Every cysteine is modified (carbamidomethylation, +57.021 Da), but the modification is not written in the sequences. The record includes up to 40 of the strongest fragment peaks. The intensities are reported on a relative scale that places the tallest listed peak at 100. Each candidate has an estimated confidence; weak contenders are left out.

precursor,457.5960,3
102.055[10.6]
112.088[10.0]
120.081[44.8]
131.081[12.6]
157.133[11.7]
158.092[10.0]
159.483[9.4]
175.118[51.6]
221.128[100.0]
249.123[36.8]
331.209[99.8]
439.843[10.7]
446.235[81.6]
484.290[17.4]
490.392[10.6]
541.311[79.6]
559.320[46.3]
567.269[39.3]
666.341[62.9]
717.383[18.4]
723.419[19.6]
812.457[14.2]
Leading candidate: RLVDGLSALDGVR 75%; or RLVDGLSAIDGVR 25%
I/L variants: identical fragment masses.
Assigned peaks for the first candidate: y1+ (175.118), y3+ (331.209), y4+ (446.235), y5+ (559.320), y7+ (717.383), b4+ (484.290), b5+ (541.311), b8+ (812.457), y1-NH3+ (158.092), b7-H2O+ (723.419), imm R-NH3 (112.088)

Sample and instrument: Sample origin: Microbacterium sp. The sample: strain: HG3. Proteins were proteolysed with trypsin. Mass spectrometer: Q Exactive HF.